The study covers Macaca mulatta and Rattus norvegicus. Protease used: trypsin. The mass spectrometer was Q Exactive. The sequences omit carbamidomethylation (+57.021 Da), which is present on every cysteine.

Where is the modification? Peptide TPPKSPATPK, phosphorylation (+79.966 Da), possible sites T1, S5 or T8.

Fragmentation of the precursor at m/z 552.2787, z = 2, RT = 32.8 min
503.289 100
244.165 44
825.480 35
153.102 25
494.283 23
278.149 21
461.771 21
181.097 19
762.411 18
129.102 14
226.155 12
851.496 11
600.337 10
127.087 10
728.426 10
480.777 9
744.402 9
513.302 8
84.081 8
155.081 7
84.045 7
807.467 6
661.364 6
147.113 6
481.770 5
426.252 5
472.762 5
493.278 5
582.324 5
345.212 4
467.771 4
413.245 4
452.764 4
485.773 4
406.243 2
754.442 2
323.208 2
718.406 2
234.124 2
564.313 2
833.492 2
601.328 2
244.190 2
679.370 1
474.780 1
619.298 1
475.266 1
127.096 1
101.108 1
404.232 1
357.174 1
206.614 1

The signal assigned to y9²⁺ at 461.771, y6 at 600.337 and y8 at 825.480 is compatible with T1 and not with S5. The ion evidence from y9²⁺ at 461.771, y6 at 600.337 and y8 at 825.480 matches a modified T1 and not a modification on T8. Answer: T1 (T(+79.97)PPKSPATPK).

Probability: 99%
Identified fragments:
m/z 84.081: K-NH3 immonium
m/z 101.108: K immonium
m/z 129.102: y1-H2O
m/z 147.113: y1
m/z 181.097: b2-H3PO4
m/z 226.155: y2-H2O
m/z 244.165: y2
m/z 278.149: b3-H3PO4
m/z 323.208: internal-PPK
m/z 345.212: y3
m/z 357.174: internal-SPAT
m/z 406.243: b4-H3PO4
m/z 413.245: y8²⁺
m/z 452.764: y9-H2O²⁺
m/z 461.771: y9²⁺
m/z 493.278: b5-H3PO4
m/z 503.289: prec-H3PO4²⁺
m/z 513.302: y5
m/z 582.324: y6-H2O
m/z 600.337: y6
m/z 661.364: b7-H3PO4
m/z 728.426: y7
m/z 762.411: b8-H3PO4
m/z 807.467: y8-H2O
m/z 825.480: y8